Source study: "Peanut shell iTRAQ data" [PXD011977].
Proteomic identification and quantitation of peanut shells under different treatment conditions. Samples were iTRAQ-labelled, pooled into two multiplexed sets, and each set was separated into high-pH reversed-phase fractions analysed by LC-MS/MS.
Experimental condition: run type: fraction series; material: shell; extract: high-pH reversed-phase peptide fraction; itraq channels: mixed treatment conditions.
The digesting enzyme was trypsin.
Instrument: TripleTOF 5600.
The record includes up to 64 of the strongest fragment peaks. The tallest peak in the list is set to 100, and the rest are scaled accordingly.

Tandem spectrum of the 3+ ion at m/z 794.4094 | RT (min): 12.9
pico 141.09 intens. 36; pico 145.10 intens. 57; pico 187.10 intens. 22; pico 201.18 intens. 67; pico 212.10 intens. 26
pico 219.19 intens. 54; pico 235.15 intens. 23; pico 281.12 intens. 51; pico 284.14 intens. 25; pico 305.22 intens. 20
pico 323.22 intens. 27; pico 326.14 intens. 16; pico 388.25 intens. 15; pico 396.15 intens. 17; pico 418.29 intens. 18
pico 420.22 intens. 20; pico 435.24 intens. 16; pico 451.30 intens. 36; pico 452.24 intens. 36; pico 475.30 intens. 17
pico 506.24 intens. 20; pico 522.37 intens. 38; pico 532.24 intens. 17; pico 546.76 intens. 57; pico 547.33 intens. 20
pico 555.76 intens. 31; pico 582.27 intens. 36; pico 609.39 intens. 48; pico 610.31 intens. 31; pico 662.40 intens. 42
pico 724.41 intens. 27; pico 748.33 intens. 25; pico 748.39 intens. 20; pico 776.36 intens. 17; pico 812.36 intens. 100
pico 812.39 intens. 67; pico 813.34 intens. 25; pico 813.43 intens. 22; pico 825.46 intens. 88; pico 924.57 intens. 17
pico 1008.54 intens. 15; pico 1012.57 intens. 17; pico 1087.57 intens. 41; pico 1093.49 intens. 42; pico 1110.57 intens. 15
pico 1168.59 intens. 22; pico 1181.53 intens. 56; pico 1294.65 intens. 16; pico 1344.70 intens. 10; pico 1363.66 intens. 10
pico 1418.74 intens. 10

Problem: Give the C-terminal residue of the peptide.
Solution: It is lysine (K).

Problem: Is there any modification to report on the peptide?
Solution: Yes, this peptide has an iTRAQ 8-plex tag on the N-terminus, oxidation on M1 and an iTRAQ 8-plex tag on K17.

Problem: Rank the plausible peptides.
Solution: [+304.2054]-M[+15.9949]SASDPNSAIYVTDSAK[+304.2054] - confident

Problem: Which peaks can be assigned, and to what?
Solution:
* 452.24 = b1
* 522.37 = y2
* 609.39 = y3
* 610.31 = b3
* 724.41 = y4
* 812.39 = b5
* 825.46 = y5
* 1087.57 = y7
* 1093.49 = b8-NH3
* 1181.53 = b9
* 1294.65 = b10